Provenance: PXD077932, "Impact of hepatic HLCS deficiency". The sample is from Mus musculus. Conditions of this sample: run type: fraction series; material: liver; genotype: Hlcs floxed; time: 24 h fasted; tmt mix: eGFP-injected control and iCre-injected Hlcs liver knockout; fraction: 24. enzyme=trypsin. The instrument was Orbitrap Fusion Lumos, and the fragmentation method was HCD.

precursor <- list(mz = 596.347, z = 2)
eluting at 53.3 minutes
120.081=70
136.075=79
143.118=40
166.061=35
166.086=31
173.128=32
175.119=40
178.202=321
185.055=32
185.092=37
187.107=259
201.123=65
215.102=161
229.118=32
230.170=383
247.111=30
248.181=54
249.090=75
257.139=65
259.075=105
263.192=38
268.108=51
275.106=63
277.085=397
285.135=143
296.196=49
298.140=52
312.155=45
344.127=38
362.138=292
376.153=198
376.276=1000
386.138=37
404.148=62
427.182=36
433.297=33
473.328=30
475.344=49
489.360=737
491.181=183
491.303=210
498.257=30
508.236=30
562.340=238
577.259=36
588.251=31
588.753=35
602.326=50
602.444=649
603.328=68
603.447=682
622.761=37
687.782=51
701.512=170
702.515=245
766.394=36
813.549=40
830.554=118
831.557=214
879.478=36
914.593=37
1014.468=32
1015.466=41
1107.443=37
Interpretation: DVM(+15.99)EVILK(+229.16) [secure]
Modifications: oxidation on M3 and a TMT 6/10/11-plex tag on K8
Chemical formula: C50[13C]4H95N10[15N]O16S
Cleavages seen: 6 of 7
Source protein: L-2-hydroxyglutarate dehydrogenase, mitochondrial (L2hgdh, Q91YP0)
Location: 348-355
Species: Mus musculus
Precursor neutral mass: 1190.679 Da
Residues the ladder does not order: D1-V2
Peaks accounted for: y1 376.28, y2 489.36, y3 602.44, y4 701.51, y5 830.55, b2 215.10, b3 362.14, b4 491.18, b3-CH4SO 298.14, b3-H2O 344.13, b4-CH4SO 427.18, a2 187.11, internal-EV-CO 201.12, internal-EV 229.12, internal-VM(+15.99) 247.11, internal-M(+15.99)E-CO 249.09, internal-M(+15.99)E-H2O 259.08, internal-M(+15.99)E 277.09, internal-VM(+15.99)E 376.15, intact tag 230.17